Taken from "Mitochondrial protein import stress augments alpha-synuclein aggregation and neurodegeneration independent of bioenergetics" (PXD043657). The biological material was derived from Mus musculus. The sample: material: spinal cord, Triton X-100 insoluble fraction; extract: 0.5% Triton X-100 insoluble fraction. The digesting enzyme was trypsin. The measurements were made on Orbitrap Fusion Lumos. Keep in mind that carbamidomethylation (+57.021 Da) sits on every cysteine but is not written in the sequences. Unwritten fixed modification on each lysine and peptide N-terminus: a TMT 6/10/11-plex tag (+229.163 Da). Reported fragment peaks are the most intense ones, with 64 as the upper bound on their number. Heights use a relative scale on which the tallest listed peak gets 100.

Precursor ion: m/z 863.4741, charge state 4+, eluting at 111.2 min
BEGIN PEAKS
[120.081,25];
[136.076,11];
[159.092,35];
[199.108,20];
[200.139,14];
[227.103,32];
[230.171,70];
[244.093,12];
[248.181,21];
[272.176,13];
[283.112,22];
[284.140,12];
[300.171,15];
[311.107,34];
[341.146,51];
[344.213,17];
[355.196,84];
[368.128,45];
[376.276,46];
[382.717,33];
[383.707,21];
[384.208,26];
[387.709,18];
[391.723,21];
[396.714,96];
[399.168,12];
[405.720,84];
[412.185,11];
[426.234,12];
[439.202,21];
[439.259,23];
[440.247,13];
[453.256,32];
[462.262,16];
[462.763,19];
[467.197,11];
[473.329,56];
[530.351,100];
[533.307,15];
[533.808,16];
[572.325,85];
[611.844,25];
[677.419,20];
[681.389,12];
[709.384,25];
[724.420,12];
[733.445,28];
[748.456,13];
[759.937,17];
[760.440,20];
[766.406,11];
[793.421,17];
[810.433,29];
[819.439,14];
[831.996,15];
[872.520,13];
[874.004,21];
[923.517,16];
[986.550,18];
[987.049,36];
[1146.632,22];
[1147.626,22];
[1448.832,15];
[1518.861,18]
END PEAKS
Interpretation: NIDHTLWLEQPENIATCIALRPYPK
P(correct): 99%
Chemical formula: C151[13C]8H250N38[15N]2O43S
Theoretical neutral mass: 3449.8535 Da
Intensity explained: 59%
Bonds covered: 12 of 24
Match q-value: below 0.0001
Source protein: Putative peptidyl-tRNA hydrolase PTRHD1 (Ptrhd1, D3Z4S3)
Position in protein: 102-126
Species: Mus musculus
Precursor neutral mass: 3449.867 Da
Residues whose order the peaks leave open: I2-D3, W7-L8, E9-Q10, P11-I14, T16-R21, P22-Y23
Annotation: 396.71 -> b5-H2O++ | 572.33 -> b3 | 405.72 -> b5++ | 355.20 -> b4++ | 230.17 -> tag ion | 473.33 -> y2 | 341.15 -> int. PEN | 376.28 -> y1 | 987.05 -> y15++ 13C | 159.09 -> imm W | 453.26 -> b6-H2O++ | 227.10 -> int. PE | 810.43 -> b5 | 733.45 -> y4 | 709.38 -> b4 | 611.84 -> b8++ | 760.44 -> y11++ 13C | 199.11 -> int. PE-CO | 1518.86 -> y11 | 986.55 -> y15++ | 759.94 -> y11++ | 344.21 -> b1 | 462.26 -> b6++ | 923.52 -> b6 | 300.17 -> int. LW | 872.52 -> y5-NH3 | 272.18 -> int. LW-CO | 681.39 -> a4 | 244.09 -> int. EN | 724.42 -> y10++ | 136.08 -> imm Y